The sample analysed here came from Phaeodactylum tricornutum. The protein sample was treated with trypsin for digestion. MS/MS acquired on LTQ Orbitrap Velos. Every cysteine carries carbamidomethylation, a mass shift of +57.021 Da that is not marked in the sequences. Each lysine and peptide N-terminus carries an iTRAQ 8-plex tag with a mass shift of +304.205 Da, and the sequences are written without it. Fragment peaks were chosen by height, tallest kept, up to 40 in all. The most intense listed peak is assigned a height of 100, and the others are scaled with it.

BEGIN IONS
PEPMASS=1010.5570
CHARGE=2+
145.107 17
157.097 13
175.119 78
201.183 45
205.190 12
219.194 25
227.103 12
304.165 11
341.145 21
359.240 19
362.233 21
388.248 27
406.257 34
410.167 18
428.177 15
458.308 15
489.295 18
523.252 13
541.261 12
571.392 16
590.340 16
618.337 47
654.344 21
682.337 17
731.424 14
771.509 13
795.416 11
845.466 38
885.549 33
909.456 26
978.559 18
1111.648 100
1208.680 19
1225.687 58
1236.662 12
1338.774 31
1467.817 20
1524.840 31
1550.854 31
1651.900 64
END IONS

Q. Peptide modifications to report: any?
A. Yes, it carries oxidation on M2 and deamidation on Q7.

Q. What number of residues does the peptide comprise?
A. Its length is 15 residues.

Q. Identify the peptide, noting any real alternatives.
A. TM(ox)EINPQ(deam)NSIIVALR, 90% / TM(ox)EINPQN(deam)SIIVALR, 5%
Same sequence; the site is what is uncertain.

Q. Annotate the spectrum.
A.
175.119 y1
227.103 internal-PQ(deam)
341.145 internal-NPQ(deam)
359.240 y3
406.257 b1
428.177 internal-PQ(deam)NS
458.308 y4
489.295 b2-CH4SO
541.261 internal-PQ(deam)NSI
571.392 y5
618.337 b3-CH4SO
654.344 a3
682.337 b3
731.424 b4-CH4SO
771.509 y7
795.416 b4
845.466 b5-CH4SO
885.549 y8
909.456 b5
978.559 parent-CH4SO²⁺
1111.648 y10
1225.687 y11
1338.774 y12
1467.817 y13
1550.854 y14-CH4SO

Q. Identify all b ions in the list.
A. b1, b3, b4 and b5.